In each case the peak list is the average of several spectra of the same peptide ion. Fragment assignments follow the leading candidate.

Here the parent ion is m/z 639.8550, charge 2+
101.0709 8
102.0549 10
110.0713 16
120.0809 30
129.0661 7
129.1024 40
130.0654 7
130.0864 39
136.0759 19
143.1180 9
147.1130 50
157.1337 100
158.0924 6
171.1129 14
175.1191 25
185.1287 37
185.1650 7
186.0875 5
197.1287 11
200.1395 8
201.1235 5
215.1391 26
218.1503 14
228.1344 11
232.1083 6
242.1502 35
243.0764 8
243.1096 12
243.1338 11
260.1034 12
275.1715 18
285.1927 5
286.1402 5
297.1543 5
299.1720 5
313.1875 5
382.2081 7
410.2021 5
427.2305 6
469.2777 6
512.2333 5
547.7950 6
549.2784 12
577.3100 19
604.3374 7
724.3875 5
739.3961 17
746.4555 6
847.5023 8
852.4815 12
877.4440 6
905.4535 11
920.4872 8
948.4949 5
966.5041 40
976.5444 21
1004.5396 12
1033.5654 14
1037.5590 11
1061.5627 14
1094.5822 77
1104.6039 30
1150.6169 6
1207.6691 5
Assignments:
* 147.11 = y1+ +K
* 218.15 = y2+ +A
* 275.17 = y3+ +G
* 739.40 = y7+
* 852.48 = y8+ +L
* 1037.56 = y10+ +AN
* 1094.58 = y11+ +G
* 547.80 = y11++
* 1207.67 = y12+ +L
* 604.34 = y12++
* 185.13 = b2+ +AL
* 242.15 = b3+ +G
* 313.19 = b4+ +A
* 427.23 = b5+ +N
* 1004.54 = b10+
* 1061.56 = b11+ +G
* 129.10 = y1-H2O+
* 130.09 = y1-NH3+
* 200.14 = y2-H2O+
* 201.12 = y2-NH3+
* 410.20 = b5-NH3+
* 157.13 = a2+
* 285.19 = a4+
* 976.54 = a10+
* 1033.57 = a11+
* 101.07 = int(GA-CO)
* 129.07 = int(GA)
* 143.12 = int(LG-CO)
* 158.09 = int(AN-CO)
* 171.11 = int(LG)
* 186.09 = int(AN)
* 197.13 = int(LT-H2O)
* 215.14 = int(LT)
* 228.13 = int(NL)
* 243.11 = int(GAN)
* 299.17 = int(ANL)
Shortlist:
#1 ALGANLVLTEGAK with a sodium ion in place of a proton (+21.982 Da) (unlocalised) (confident)
From protein: Cysteine synthase A (cysK, P0ABK5); Protein positions: 106-118

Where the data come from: In terms of species, the sample is from Escherichia coli. Which fragmentation method? HCD.